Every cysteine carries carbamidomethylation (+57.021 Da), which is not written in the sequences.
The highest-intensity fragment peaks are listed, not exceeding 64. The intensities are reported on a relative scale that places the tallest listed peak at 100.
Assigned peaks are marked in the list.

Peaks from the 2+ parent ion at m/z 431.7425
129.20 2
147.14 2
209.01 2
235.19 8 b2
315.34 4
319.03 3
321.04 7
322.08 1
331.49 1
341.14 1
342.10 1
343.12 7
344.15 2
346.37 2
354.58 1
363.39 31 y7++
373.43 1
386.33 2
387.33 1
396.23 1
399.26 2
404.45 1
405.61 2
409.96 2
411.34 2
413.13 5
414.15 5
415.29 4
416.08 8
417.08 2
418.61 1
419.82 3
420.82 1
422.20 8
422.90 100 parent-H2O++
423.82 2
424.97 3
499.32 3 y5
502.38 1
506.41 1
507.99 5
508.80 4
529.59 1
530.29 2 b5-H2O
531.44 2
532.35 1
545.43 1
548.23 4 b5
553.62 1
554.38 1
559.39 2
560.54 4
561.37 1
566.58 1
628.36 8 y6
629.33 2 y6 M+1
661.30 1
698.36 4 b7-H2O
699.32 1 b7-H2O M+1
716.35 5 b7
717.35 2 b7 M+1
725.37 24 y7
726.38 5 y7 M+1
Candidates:
1. HPELAPAK (confidence 99%)
Mods: none
Theoretical neutral mass: 861.4709 Da
Precursor error: -0.5 ppm
Matched intensity: 62%
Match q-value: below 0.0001
Observed mass: 861.470 Da

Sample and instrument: This sample is of Magallana gigas origin. Conditions of this sample: material: gill mitochondria; extract: phosphoprotein-enriched mitochondrial proteins. Digest: trypsin. The fragment scans are low resolution (about ±0.5 m/z).